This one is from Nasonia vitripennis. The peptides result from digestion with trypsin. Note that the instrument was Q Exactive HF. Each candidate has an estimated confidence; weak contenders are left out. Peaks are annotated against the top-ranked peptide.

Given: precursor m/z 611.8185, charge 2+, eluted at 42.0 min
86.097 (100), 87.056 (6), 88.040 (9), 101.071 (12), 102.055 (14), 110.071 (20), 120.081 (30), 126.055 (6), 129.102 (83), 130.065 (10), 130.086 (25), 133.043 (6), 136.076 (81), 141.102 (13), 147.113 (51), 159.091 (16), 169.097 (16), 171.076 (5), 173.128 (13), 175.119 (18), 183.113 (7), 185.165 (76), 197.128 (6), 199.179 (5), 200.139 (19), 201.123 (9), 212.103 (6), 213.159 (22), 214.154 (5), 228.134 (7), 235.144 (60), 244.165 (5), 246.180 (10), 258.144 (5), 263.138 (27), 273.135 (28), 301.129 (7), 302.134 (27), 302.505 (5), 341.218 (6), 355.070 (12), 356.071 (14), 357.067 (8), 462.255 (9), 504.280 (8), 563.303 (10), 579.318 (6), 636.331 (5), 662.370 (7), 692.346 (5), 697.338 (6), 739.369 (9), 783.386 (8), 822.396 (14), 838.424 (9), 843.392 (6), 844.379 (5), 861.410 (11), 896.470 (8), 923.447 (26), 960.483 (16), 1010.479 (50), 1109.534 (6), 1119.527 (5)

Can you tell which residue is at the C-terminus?
The residue is lysine (K).

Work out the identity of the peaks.
147.11: y1 +K; 246.18: y2 +V; 462.26: y4 +ES; 739.37: y6 +NY; 838.42: y7 +V; 1010.48: y9 +GD; 1109.53: y10 +V; 213.16: b2 +LV; 129.10: y1-18; 130.09: y1-17; 185.17: a2; 86.10: Imm-L/I; 87.06: Imm-N; 88.04: Imm-D; 102.06: Imm-E; 136.08: Imm-Y

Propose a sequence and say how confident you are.
LVGDVNYESVK
How sure: 0.99
Could also be: none close

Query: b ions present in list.
b2.

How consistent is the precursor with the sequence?
Compared with the calculated m/z (611.8193), the error amounts to -1.4 ppm.

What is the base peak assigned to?
It is Imm-L/I at m/z 86.097: the immonium ion of leucine or isoleucine.